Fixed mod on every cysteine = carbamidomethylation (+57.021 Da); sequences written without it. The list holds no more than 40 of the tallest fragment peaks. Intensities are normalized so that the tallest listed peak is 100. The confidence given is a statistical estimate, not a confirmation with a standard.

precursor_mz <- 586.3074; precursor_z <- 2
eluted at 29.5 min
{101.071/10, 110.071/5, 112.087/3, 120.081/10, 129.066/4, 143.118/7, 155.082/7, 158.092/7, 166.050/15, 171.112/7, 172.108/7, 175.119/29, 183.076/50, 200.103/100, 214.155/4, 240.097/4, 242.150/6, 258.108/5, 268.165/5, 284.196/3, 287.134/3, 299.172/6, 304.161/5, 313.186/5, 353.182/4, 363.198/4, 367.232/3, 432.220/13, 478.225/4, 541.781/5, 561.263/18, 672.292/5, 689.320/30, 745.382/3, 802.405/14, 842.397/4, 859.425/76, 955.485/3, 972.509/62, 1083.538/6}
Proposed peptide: AQLGLQEQER [0.99]
Modifications: none
Elemental formula: C48H82N16O18
Explained intensity: 89%
Bond coverage: 8 of 9
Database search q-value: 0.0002
Measured neutral mass: 1170.600 Da
Interpreted peaks:
{101.071/10 (imm. Q), 110.071/5 (n/a), 112.087/3 (imm. R-NH3), 120.081/10 (n/a), 129.066/4 (n/a), 143.118/7 (internal-LG-CO), 155.082/7 (n/a), 158.092/7 (y1-NH3), 166.050/15 (n/a), 171.112/7 (internal-LG), 172.108/7 (a2), 175.119/29 (y1), 183.076/50 (b2-NH3), 200.103/100 (b2), 214.155/4 (internal-QL-CO), 240.097/4 (internal-QE-H2O), 242.150/6 (internal-QL), 258.108/5 (internal-QE), 268.165/5 (n/a), 284.196/3 (internal-LGL), 287.134/3 (y2-NH3), 299.172/6 (internal-QLG), 304.161/5 (y2), 313.186/5 (b3), 353.182/4 (b4-NH3), 363.198/4 (n/a), 367.232/3 (n/a), 432.220/13 (y3), 478.225/4 (n/a), 541.781/5 (y9-H2O(2+)), 561.263/18 (y4), 672.292/5 (y5-NH3), 689.320/30 (y5), 745.382/3 (n/a), 802.405/14 (y6), 842.397/4 (y7-NH3), 859.425/76 (y7), 955.485/3 (y8-NH3), 972.509/62 (y8), 1083.538/6 (y9-NH3)}

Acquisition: The origin of the sample is Synechococcus elongatus PCC 7942 = FACHB-805. Sample conditions: strain: PCC 7942; material: isolated thylakoid membranes; genotype: wild type; medium: BG11; treatment: growth light (40 µmol photons m-2 s-1); time: 14 days. Cleaved with trypsin. The peptides were measured on Q Exactive.